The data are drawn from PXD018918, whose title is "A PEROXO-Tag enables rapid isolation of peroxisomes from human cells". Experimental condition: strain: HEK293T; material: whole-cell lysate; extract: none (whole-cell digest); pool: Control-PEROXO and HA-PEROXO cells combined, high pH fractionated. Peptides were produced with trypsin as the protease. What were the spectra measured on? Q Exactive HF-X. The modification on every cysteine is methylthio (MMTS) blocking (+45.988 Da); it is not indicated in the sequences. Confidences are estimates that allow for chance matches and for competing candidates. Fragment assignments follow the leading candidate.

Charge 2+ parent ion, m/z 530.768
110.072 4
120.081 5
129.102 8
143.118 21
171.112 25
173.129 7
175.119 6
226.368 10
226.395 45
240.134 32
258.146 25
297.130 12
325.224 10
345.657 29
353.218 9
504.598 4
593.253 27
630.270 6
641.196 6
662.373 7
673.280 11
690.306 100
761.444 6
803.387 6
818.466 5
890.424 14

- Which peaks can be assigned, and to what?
  175.12 [y(1)], 593.25 [y(5)], 297.13 [y(5)^2], 690.31 [y(6)], 345.66 [y(6)^2], 803.39 [y(7)], 890.42 [y(8)], 171.11 [b(2)], 258.15 [b(3)], 673.28 [y(6)-17], 240.13 [b(3)-18], 353.22 [b(4)-18], 143.12 [a(2)]

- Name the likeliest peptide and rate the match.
  GLSLPPACTR
Assignment confidence: firm
Close rivals: nothing close

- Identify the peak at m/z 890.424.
  Ion: y(8). m/z: 890.424. Corresponds to the last 8 residues (SLPPACTR), charge 1+.

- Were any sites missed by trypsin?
  Zero.

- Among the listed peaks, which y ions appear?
  y1, y5, y6, y7 and y8.